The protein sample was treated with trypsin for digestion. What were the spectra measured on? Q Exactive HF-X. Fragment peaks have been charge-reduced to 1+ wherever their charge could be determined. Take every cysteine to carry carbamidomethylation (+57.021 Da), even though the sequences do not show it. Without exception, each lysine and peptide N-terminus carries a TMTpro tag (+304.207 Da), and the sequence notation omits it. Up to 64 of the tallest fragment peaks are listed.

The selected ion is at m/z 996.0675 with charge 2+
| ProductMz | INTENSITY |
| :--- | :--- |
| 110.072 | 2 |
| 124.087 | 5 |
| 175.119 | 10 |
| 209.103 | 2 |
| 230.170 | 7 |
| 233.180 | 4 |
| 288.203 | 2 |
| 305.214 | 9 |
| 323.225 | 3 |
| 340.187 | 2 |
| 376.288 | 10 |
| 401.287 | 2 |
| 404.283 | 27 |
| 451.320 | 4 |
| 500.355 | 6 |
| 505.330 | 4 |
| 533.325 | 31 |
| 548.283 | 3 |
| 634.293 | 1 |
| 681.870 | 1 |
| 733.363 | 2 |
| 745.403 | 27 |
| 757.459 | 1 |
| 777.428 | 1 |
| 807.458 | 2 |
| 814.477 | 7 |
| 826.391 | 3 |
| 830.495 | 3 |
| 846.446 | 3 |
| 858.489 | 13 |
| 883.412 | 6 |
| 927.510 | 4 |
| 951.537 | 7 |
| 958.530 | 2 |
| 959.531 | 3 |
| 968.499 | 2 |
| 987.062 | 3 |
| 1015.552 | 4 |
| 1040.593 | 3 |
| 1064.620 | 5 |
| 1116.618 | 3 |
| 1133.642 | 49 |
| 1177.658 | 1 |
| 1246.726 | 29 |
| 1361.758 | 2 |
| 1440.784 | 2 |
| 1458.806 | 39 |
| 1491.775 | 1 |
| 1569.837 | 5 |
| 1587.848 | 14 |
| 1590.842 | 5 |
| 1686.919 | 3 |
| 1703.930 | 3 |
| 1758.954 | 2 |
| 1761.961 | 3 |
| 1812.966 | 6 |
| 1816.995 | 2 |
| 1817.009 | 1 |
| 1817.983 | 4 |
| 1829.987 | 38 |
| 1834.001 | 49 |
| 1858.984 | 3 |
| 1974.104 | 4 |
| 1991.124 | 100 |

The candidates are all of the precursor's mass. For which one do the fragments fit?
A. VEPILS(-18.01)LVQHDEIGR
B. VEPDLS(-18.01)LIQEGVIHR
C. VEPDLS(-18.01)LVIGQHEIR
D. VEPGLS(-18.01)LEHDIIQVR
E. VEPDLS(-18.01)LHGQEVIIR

The answer is VEPDLS(-18.01)LHGQEVIIR, option E.

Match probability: 90%
Annotation: 110.07 = imm. H; 175.12 = y1; 288.20 = y2; 305.21 = intact tag; 376.29 = a1; 401.29 = y3; 404.28 = b1; 500.36 = y4; 505.33 = a2; 533.33 = b2; 681.87 = b10²⁺; 745.40 = b4; 757.46 = y6; 814.48 = y7; 830.50 = a5; 858.49 = b5; 927.51 = b6; 951.54 = y8; 987.06 = precursor-H2O²⁺; 1040.59 = b7; 1064.62 = y9; 1116.62 = y10-NH3; 1133.64 = y10; 1177.66 = b8; 1246.73 = y11; 1361.76 = y12; 1440.78 = y13-H2O; 1458.81 = y13; 1491.78 = b11; 1569.84 = y14-H2O; 1587.85 = y14; 1590.84 = b12; 1703.93 = b13; 1817.01 = b14; 1991.12 = precursor